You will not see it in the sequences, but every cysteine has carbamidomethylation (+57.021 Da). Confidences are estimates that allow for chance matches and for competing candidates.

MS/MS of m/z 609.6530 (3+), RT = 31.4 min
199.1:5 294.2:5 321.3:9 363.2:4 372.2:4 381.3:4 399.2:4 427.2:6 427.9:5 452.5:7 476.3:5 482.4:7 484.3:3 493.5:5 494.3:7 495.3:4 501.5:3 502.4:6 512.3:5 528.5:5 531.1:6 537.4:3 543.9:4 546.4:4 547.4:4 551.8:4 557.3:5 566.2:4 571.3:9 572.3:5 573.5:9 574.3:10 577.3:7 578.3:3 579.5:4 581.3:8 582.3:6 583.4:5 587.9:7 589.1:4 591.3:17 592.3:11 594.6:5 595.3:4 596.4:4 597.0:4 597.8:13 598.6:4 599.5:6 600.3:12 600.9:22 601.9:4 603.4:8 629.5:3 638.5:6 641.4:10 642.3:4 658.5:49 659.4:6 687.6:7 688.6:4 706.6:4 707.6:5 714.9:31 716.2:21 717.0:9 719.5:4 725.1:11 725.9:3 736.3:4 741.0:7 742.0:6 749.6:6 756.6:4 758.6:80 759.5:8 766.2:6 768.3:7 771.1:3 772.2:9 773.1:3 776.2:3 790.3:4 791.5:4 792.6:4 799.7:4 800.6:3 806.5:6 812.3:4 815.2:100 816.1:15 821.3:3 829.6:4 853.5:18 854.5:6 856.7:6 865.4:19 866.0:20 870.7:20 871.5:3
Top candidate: PTISLSSCQPDLRPAGK
Est. probability: 99%
Modifications: only the fixed ones
Theoretical neutral mass: 1825.9356 Da
Precursor mass error: +0.8 ppm
Cleavage: one end was not made by the enzyme
Residues the ladder does not order: S6-Q9, P10-D11, L12-R13, P14-K17
Identified fragments: 372.2 y4 | 641.4 y6 | 321.3 y6²⁺ | 853.5 y8 | 658.5 y12²⁺ | 714.9 y13²⁺ | 758.6 y14²⁺ | 815.2 y15²⁺ | 865.4 y16²⁺ | 199.1 b2 | 399.2 b4 | 512.3 b5 | 571.3 y10²⁺ or a6 | 642.3 y6 M+1 | 854.5 y8 M+1

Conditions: Sample conditions: run type: standard; material: synthetic tryptic peptide pool. The instrument was Orbitrap Fusion ETD, and the fragmentation method was CID. Expect fragment mass errors of up to 0.5 m/z. Material: synthetic peptides.